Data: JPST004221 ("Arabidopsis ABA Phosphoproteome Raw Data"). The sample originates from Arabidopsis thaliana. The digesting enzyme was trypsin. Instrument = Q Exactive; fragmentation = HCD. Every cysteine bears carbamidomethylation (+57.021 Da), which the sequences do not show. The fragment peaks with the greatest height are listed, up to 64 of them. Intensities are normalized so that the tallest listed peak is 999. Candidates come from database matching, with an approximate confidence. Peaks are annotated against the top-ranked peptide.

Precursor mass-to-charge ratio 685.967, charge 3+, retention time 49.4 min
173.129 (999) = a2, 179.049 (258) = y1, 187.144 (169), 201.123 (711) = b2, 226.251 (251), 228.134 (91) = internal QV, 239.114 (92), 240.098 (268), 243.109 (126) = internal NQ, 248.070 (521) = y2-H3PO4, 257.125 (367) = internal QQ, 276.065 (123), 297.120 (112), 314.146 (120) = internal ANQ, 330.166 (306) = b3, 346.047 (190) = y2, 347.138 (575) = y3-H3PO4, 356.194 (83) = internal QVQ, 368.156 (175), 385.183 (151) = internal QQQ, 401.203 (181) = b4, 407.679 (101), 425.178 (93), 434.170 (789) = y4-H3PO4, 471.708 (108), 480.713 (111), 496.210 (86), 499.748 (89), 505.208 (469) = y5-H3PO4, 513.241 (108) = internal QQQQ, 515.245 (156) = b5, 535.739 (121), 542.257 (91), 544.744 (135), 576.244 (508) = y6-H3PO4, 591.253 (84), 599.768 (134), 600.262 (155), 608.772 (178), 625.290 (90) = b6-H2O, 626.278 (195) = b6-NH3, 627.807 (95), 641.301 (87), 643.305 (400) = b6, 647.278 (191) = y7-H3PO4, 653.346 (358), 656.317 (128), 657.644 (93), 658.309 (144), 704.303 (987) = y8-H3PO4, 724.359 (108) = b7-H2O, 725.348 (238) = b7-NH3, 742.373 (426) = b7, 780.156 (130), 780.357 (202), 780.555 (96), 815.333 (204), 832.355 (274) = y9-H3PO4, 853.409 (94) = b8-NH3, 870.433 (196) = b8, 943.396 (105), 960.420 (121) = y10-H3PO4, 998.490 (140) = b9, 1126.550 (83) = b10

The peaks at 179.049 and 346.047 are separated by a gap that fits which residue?
The two peaks differ by 166.998; this matches serine (S) with phosphorylation, residue mass 166.998.

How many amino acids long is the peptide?
It contains 19 residues.

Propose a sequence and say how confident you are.
SLEANQVQQQQGAAASVS(ph)C
Confidence in the match: 99%